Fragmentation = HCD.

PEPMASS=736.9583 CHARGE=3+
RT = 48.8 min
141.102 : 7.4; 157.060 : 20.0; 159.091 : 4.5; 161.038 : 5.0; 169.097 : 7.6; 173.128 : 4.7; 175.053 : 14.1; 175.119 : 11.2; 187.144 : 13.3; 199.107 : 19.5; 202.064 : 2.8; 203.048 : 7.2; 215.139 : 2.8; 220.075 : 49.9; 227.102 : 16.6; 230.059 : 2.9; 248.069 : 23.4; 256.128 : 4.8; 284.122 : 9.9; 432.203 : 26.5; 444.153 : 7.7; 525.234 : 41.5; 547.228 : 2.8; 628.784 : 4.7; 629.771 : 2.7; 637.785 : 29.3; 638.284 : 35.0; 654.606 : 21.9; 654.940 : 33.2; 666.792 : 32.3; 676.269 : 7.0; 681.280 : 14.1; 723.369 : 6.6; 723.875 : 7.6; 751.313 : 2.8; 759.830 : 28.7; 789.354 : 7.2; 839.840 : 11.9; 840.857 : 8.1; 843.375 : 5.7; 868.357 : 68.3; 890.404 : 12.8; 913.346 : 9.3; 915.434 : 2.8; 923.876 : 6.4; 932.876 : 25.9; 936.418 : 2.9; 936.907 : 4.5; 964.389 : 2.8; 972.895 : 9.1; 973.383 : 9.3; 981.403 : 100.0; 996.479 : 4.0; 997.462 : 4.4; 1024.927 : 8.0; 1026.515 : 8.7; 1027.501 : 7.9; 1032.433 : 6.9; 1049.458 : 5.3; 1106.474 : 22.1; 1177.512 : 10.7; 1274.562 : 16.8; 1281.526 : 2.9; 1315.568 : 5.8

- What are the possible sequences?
  C[Carbamidomethyl]SPEGC[Carbamidomethyl]WGPEPRDC[Carbamidomethyl]VSC[Carbamidomethyl]R
Confidence in the match: 99%
Other contenders: none in contention

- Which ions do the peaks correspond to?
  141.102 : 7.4 [n/a]; 157.060 : 20.0 [n/a]; 159.091 : 4.5 [imm(W)]; 161.038 : 5.0 [n/a]; 169.097 : 7.6 [n/a]; 173.128 : 4.7 [n/a]; 175.053 : 14.1 [n/a]; 175.119 : 11.2 [y1+]; 187.144 : 13.3 [n/a]; 199.107 : 19.5 [int PE-CO]; 202.064 : 2.8 [n/a]; 203.048 : 7.2 [n/a]; 215.139 : 2.8 [n/a]; 220.075 : 49.9 [a2+]; 227.102 : 16.6 [int PE]; 230.059 : 2.9 [b2-H2O+]; 248.069 : 23.4 [b2+]; 256.128 : 4.8 [n/a]; 284.122 : 9.9 [int PEG]; 432.203 : 26.5 [n/a]; 444.153 : 7.7 [int PEGC[Carbamidomethyl]]; 525.234 : 41.5 [y8++]; 547.228 : 2.8 [n/a]; 628.784 : 4.7 [n/a]; 629.771 : 2.7 [y10-NH3++]; 637.785 : 29.3 [n/a]; 638.284 : 35.0 [y10++]; 654.606 : 21.9 [y16+++]; 654.940 : 33.2 [y16+++ isotope]; 666.792 : 32.3 [y11++]; 676.269 : 7.0 [n/a]; 681.280 : 14.1 [y5+]; 723.369 : 6.6 [n/a]; 723.875 : 7.6 [n/a]; 751.313 : 2.8 [y12-NH3++]; 759.830 : 28.7 [y12++]; 789.354 : 7.2 [n/a]; 839.840 : 11.9 [y13++]; 840.857 : 8.1 [n/a]; 843.375 : 5.7 [n/a]; 868.357 : 68.3 [y14++]; 890.404 : 12.8 [n/a]; 913.346 : 9.3 [n/a]; 915.434 : 2.8 [n/a]; 923.876 : 6.4 [y15-H2O++]; 932.876 : 25.9 [y15++]; 936.418 : 2.9 [n/a]; 936.907 : 4.5 [n/a]; 964.389 : 2.8 [n/a]; 972.895 : 9.1 [y16-NH3++]; 973.383 : 9.3 [n/a]; 981.403 : 100.0 [y16++]; 996.479 : 4.0 [n/a]; 997.462 : 4.4 [n/a]; 1024.927 : 8.0 [y17++]; 1026.515 : 8.7 [n/a]; 1027.501 : 7.9 [n/a]; 1032.433 : 6.9 [y8-NH3+]; 1049.458 : 5.3 [y8+]; 1106.474 : 22.1 [n/a]; 1177.512 : 10.7 [n/a]; 1274.562 : 16.8 [n/a]; 1281.526 : 2.9 [n/a]; 1315.568 : 5.8 [n/a]